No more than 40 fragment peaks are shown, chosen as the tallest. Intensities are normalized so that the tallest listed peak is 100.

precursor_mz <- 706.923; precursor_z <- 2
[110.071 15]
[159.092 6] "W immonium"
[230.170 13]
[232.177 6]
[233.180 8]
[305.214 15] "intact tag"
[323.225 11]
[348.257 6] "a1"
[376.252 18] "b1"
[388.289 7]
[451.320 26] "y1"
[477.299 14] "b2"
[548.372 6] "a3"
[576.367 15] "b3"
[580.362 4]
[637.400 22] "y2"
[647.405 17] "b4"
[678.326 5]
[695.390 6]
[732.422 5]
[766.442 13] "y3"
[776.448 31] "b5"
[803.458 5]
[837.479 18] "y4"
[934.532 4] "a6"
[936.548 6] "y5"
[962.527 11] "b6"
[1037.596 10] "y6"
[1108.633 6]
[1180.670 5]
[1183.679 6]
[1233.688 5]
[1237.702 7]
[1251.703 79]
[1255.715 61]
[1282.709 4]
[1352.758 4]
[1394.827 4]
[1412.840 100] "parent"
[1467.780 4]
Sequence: [TMTpro]-ATVAEWK[TMTpro]
Reliability: 0.99
Could also be: none in contention
Modified residues: a TMTpro tag on the N-terminus and a TMTpro tag on K7
Bonds covered: 6 of 6
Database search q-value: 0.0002
Source protein: Spectrin beta chain, non-erythrocytic 2 (Sptbn2, Q9QWN8)
Observed mass: 1411.831 Da

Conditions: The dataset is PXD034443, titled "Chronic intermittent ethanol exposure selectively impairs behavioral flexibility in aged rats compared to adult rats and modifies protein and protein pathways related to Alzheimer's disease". The sample comes from Rattus norvegicus. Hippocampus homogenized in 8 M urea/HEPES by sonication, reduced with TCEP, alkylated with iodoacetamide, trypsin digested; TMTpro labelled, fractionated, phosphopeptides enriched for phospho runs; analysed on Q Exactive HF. Conditions of this sample: material: hippocampus; time: aged (70 weeks old at start); tmt mix: ethanol gavage and water gavage rats; fraction: 8. The peptides result from digestion with trypsin. These spectra were measured on Q Exactive HF.